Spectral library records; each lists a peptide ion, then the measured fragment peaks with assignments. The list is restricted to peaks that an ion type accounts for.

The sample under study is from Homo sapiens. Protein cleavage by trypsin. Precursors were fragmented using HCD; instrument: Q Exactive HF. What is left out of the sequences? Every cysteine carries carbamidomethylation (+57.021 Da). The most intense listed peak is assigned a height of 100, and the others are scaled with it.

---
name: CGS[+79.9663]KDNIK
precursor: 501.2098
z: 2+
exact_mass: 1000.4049
mzs: [129.103,130.087,133.043,147.113,218.060,260.197,287.081,343.695,372.206,374.240,415.176,452.222,489.267,492.205,492.696,530.203,617.362,644.245,686.383,742.223,743.406,757.330,855.304]
intensities: [17,11,5,23,2,3,1,9,3,5,1,100,3,3,6,3,2,4,2,2,3,8,1]
annotation: ["y1-H2O","y1-NH3","a1","y1","b2","y2","b3-H3PO4","y6-H3PO4²⁺","y7-H3PO4²⁺","y3","b4-H3PO4","prec-H3PO4²⁺","y4","prec-H2O²⁺","prec-NH3²⁺","b5-H3PO4","y5","b6-H3PO4","y6-H3PO4","b6","y7-H3PO4","b7-H3PO4","b7"]
Match confidence: firm

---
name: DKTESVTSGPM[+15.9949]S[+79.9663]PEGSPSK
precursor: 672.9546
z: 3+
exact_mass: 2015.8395
mzs: [129.103,130.087,147.113,226.119,234.145,244.130,331.198,345.177,351.177,385.688,418.229,456.210,474.219,475.252,507.731,524.721,536.243,543.240,547.716,556.719,561.252,579.758,585.231,604.294,628.747,630.284,640.295,640.631,642.310,651.623,660.321,679.272,701.347,743.357,761.366,770.367,830.390,848.399,868.344,887.412,905.422,917.403,1014.457,1112.434]
intensities: [58,14,25,37,14,26,91,13,28,36,17,12,15,35,67,13,45,16,13,100,13,25,73,15,27,22,18,29,26,14,48,23,79,17,25,40,11,14,21,23,35,14,12,12]
annotation: ["y1-H2O","y1-NH3","y1","b2-H2O","y2","b2","y3","b3","y7²⁺","y8-H3PO4²⁺","y4","b4-H2O","b4","y5","y10-H3PO4²⁺","y10-CH4SO²⁺","y11-H3PO4²⁺","b5-H2O","y10-H2O²⁺","y10²⁺","b5","y12-H3PO4²⁺","y11²⁺","y6","y12²⁺","y13-H3PO4²⁺","prec-H3PO4³⁺","prec-H3PO4³⁺ iso1","b6-H2O","prec-CH4SO³⁺","b6","y13²⁺","y7","b7-H2O","b7","y8-H3PO4","b8-H2O","b8","y8","b9-H2O","b9","y9-H3PO4","y10-H3PO4","y10"]
Match confidence: firm